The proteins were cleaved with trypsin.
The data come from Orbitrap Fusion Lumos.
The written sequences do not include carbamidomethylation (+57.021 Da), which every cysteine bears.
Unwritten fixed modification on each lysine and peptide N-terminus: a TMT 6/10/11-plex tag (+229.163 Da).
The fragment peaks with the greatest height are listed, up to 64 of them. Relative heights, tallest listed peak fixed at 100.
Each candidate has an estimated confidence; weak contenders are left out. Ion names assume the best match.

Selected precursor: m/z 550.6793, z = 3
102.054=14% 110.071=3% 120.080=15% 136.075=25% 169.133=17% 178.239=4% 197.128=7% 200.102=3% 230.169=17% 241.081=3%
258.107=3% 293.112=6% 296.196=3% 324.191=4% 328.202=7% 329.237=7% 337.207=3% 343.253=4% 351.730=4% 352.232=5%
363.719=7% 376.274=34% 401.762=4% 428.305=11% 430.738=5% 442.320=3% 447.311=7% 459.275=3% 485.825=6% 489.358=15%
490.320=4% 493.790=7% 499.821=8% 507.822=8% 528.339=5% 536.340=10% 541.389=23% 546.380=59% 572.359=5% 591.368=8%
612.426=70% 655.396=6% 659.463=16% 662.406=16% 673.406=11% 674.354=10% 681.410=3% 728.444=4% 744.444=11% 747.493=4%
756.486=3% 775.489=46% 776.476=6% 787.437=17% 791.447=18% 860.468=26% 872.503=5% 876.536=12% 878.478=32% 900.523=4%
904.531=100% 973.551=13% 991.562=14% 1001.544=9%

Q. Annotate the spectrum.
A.
| m/z | ion |
|---|---|
| 102.054 | immonium E |
| 120.080 | immonium F |
| 230.169 | whole tag |
| 343.253 | b1 |
| 376.274 | y1 |
| 489.358 | y2 |
| 490.320 | b2 |
| 546.380 | y3 |
| 591.368 | b3 |
| 659.463 | y4 |
| 662.406 | b4 |
| 791.447 | b5 |
| 860.468 | b6-H2O |
| 878.478 | b6 |
| 973.551 | b7-H2O |
| 991.562 | b7 |

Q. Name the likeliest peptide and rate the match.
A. LFTAESLIGLK (0.99)

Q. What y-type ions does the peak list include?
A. y1, y2, y3 and y4.

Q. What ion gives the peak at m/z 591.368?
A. Ion: b3. m/z: 591.368. Corresponds to the first 3 residues (LFT), charge 1+.

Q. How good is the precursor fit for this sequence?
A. Using the theoretical m/z of 550.6796, one obtains an error of -0.5 ppm.